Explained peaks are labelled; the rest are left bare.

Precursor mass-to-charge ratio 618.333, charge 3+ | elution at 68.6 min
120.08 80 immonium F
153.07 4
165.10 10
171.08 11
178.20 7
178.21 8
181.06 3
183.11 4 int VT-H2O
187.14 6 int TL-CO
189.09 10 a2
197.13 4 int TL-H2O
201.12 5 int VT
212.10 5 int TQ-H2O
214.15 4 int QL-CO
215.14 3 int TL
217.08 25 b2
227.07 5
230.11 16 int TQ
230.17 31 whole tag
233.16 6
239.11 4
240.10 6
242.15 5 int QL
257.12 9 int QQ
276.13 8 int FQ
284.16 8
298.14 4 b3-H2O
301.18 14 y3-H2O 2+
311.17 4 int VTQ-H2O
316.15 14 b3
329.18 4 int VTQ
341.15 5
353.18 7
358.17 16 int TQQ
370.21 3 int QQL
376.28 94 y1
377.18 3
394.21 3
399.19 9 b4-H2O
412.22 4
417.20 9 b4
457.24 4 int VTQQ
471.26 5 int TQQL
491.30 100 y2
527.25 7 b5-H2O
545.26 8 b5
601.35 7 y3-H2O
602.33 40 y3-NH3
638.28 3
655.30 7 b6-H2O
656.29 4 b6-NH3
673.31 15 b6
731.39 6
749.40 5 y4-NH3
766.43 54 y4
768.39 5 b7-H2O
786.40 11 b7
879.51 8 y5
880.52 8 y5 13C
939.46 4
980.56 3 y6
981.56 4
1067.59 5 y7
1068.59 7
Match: TDVTQQLSTLFQDK(tmt) (99%)
Modified residues: a TMT 6/10/11-plex tag on K14
Elemental formula: C78[13C]4H134N19[15N]O28
Theoretical neutral mass: 1851.9781 Da
Explained intensity: 85%
Bonds covered: 11 of 13
Protein: Apolipoprotein A-IV (Apoa4, P06728)
Neutral mass: 1851.977 Da

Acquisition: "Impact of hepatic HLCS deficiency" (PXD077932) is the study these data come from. The specimen is from Mus musculus. Recorded for this sample: run type: fraction series; material: liver; genotype: Hlcs floxed; time: 24 h fasted; tmt mix: eGFP-injected control and iCre-injected Hlcs liver knockout; fraction: 3. Enzyme used for proteolysis: trypsin. Spectra were recorded on Orbitrap Fusion Lumos using HCD fragmentation.